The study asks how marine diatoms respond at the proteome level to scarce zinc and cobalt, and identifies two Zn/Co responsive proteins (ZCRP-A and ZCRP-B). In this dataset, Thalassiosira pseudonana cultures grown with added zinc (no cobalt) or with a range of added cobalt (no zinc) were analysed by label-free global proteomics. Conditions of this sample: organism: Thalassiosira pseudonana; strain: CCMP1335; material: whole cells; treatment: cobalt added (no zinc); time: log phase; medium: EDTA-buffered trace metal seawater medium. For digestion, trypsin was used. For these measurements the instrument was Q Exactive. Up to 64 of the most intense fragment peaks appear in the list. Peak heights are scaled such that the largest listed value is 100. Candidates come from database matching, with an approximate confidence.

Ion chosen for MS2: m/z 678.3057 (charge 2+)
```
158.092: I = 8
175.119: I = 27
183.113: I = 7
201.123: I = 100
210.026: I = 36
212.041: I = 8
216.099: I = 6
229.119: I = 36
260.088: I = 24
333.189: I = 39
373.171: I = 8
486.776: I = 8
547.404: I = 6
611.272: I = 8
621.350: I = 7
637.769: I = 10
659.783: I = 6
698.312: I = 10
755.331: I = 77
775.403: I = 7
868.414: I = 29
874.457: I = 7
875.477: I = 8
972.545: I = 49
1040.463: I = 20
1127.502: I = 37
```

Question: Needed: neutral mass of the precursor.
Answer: 1354.597 Da, from (m/z − 1.00728) × 2.

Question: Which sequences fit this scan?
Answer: DLSGDLGSYDGTR, 99%

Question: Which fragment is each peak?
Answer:
158.092: y1-NH3
175.119: y1
201.123: a2
229.119: b2
260.088: internal SGD
333.189: y3
373.171: b4
611.272: y5
698.312: y6
755.331: y7
868.414: y8
1040.463: y10
1127.502: y11

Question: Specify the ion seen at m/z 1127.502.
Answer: m/z 1127.502 is labelled y11, which refers to the last 11 residues (SGDLGSYDGTR), charge 1+.

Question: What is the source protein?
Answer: P-type sodium-transporting ATPase4 (THAPSDRAFT_204, B8BRF4, Thalassiosira pseudonana), residues 546 to 558.